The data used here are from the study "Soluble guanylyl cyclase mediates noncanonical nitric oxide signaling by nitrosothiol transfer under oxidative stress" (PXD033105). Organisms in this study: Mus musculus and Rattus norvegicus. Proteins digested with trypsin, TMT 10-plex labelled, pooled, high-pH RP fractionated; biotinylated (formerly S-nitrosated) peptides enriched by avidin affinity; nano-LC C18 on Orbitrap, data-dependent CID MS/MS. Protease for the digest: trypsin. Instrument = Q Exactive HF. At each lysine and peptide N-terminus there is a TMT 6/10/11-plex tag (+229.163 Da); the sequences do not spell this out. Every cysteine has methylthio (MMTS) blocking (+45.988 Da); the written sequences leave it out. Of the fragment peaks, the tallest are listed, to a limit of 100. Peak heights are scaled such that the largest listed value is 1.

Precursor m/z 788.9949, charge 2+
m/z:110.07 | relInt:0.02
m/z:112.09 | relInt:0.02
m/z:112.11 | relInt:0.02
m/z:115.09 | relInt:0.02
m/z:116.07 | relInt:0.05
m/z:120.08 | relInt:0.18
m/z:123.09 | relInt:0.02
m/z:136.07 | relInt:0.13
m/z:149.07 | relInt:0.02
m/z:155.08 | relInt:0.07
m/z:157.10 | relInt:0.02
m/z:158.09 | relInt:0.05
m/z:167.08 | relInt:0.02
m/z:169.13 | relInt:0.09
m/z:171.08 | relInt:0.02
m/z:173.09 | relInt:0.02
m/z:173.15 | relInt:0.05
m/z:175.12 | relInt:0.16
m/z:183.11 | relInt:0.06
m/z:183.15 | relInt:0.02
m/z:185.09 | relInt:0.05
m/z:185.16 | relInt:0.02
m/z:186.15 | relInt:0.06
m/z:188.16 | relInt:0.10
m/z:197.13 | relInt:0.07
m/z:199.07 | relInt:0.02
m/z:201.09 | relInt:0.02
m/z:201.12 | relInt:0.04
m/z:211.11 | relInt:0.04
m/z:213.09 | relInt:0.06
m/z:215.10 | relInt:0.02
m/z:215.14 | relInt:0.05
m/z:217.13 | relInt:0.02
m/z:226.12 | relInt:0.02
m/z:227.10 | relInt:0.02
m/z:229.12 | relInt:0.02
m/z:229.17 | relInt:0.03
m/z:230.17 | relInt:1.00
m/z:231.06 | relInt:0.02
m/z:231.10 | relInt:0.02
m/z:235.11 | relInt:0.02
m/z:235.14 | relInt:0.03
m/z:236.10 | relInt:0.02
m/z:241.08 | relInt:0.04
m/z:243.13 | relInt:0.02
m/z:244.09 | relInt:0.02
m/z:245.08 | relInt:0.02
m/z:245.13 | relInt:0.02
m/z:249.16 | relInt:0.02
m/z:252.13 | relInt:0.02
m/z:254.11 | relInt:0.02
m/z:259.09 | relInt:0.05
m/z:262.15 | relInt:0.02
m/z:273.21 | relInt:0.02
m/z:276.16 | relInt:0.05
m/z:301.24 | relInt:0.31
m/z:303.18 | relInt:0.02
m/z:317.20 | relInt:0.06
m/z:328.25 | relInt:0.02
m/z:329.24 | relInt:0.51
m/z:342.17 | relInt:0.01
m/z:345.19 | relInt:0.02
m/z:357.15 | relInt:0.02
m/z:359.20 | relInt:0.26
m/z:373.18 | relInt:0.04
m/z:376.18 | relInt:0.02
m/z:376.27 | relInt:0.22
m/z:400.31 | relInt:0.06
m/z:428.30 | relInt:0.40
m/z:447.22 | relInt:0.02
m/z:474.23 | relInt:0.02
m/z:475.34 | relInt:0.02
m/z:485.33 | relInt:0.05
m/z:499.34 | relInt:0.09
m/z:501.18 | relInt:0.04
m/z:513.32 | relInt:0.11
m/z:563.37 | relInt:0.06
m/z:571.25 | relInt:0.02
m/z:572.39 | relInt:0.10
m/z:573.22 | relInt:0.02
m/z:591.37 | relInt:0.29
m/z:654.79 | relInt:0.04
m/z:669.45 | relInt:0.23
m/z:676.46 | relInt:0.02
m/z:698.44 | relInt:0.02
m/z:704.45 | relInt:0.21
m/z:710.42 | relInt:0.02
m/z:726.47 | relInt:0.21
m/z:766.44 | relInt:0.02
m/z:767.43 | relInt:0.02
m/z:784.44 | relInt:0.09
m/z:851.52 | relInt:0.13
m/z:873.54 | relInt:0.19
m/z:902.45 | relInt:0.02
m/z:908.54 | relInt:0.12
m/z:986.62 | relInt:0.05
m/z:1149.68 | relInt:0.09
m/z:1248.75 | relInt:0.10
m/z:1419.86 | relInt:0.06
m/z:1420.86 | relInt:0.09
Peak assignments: y1 at 376.27, y2 at 475.34, y3 at 572.39, y4 at 669.45, y5 at 726.47, y6 at 873.54, y7 at 986.62, y8 at 1149.68, y9 at 1248.75, b1 at 329.24, b2 at 428.30, b3 at 591.37, b4 at 704.45, b5 at 851.52, b6 at 908.54, a1 at 301.24, a2 at 400.31, a3 at 563.37, a4 at 676.46, int GP at 155.08, int PV-28 at 169.13, int PV at 197.13, int GPP at 252.13, imm. F at 120.08, imm. Y at 136.07, cleaved tag at 230.17
Candidate peptides:
* VVYIFGPPVK, probability 99%
Molecular formula: C73[13C]8H127N13[15N]2O16 | Monoisotopic mass: 1575.9794 Da | Neutral mass: 1575.975 Da | Order not fixed by the main ion series: none